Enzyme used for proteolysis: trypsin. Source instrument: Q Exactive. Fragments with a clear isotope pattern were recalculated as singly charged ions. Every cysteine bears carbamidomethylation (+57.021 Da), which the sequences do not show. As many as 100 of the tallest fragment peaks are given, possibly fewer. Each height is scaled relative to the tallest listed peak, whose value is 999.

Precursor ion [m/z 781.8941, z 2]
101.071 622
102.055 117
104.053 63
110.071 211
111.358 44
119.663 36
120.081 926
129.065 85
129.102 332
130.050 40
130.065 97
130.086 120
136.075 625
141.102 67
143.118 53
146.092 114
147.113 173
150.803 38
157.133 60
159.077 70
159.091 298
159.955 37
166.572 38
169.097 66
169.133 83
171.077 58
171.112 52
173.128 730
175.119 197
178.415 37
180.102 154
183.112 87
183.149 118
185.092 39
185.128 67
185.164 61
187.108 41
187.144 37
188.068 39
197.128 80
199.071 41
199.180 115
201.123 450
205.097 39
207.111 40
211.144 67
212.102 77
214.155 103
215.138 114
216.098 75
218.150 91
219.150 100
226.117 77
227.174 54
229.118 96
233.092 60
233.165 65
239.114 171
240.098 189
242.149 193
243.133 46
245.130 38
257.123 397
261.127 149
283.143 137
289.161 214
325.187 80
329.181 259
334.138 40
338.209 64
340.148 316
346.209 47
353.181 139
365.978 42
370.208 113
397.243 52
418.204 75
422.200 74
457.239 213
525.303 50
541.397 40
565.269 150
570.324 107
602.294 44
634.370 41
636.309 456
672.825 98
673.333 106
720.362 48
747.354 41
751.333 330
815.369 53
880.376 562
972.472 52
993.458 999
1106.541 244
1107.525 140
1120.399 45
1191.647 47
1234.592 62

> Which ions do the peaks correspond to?
175.119 = y1; 289.161 = y2; 418.204 = y3; 565.269 = y4; 636.309 = y5; 751.333 = y6; 880.376 = y7; 993.458 = y8; 1106.541 = y9; 1234.592 = y10; 201.123 = b2; 329.181 = b3; 457.239 = b4; 570.324 = b5; 672.825 = y11-H2O 2+; 183.112 = b2-H2O; 173.128 = a2; 199.180 = int(II-CO); 214.155 = int(LQ-CO); 215.138 = int(IE-CO); 227.174 = int(II); 242.149 = int(LQ); 243.133 = int(IE); 257.123 = int(QQ); 334.138 = int(DAF); 370.208 = int(LQQ); 101.071 = imm. Q; 102.055 = imm. E; 120.081 = imm. F

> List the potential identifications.
SLQQIIEDAFENR
Confidence in the match: almost certain

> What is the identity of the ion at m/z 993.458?
m/z 993.458: y8, the last 8 residues (IEDAFENR), charge 1+.

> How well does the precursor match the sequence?
Against the calculated m/z of 781.8941, the error is 0.0 ppm.

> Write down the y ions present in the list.
y1, y2, y3, y4, y5, y6, y7, y8, y9 and y10.